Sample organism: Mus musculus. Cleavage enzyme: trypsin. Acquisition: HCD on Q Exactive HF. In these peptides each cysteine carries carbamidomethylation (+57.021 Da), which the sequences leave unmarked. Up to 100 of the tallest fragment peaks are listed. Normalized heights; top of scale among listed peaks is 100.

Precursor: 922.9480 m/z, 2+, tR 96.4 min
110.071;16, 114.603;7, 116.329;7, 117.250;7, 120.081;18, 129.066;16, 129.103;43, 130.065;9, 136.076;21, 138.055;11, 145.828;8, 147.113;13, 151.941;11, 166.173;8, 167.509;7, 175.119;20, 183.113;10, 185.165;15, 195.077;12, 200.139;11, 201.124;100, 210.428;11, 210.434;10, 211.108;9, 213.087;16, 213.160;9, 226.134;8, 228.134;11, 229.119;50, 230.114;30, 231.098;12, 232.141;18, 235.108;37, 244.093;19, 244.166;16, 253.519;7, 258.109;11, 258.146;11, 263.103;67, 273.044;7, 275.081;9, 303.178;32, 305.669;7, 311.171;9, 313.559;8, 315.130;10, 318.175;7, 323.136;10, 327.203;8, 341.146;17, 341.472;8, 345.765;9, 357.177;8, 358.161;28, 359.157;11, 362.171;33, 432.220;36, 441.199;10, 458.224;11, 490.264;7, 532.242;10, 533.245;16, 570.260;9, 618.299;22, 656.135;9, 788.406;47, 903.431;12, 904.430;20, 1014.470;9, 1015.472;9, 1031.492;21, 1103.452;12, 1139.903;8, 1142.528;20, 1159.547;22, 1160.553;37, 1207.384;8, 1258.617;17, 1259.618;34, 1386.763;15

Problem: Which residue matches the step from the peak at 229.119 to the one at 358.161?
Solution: Gap 129.042: glutamate (E), residue mass 129.043.

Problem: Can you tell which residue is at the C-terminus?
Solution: Arginine, R.

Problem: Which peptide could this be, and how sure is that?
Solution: DIETQVQQDGLWEAGR
How sure: 0.99
Close rivals: none

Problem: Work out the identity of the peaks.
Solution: 175.119: y1+, 232.141: y2+, 303.178: y3+, 432.220: y4+, 618.299: y5+, 788.406: y7+, 903.431: y8+, 1031.492: y9+, 1159.547: y10+, 1258.617: y11+, 229.119: b2+, 358.161: b3+, 1014.470: y9-NH3+, 1142.528: y10-NH3+, 211.108: b2-H2O+, 441.199: b4-H2O+, 201.124: a2+, 258.109: internal-EAG, 341.146: internal-ETQ-H2O, 359.157: internal-ETQ, 458.224: internal-ETQV, 1015.472: y9-NH3+ 13C

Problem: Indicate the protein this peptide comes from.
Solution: GDH/6PGL endoplasmic bifunctional protein (H6pd, Q8CFX1), residues 120 to 135.

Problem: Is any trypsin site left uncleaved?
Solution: No missed cleavages.

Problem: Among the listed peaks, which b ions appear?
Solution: b2 and b3.